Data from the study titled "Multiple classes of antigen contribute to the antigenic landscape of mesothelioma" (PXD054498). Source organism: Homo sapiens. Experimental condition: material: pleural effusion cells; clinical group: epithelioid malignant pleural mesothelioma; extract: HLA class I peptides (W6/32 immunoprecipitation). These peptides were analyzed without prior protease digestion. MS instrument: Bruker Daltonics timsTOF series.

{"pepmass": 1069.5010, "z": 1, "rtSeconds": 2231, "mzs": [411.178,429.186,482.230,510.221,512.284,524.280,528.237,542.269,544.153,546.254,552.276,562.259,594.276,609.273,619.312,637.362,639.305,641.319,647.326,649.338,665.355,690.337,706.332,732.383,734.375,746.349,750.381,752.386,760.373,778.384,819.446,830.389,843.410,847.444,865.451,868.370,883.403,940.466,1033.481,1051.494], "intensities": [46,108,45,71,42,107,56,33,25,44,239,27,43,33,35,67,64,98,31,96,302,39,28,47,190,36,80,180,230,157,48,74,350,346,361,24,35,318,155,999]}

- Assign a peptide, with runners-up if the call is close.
  1. EPPGFLHSW [0.99]

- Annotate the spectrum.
  411.18	y3-H2O
429.19	y3
510.22	b5-H2O
512.28	int(PPGFL)
528.24	b5
542.27	y4
641.32	b6
649.34	int(PPGFLH)
746.35	y6
750.38	a7
760.37	b7-H2O
778.38	b7
843.41	y7
940.47	y8
1051.49	precursor-H2O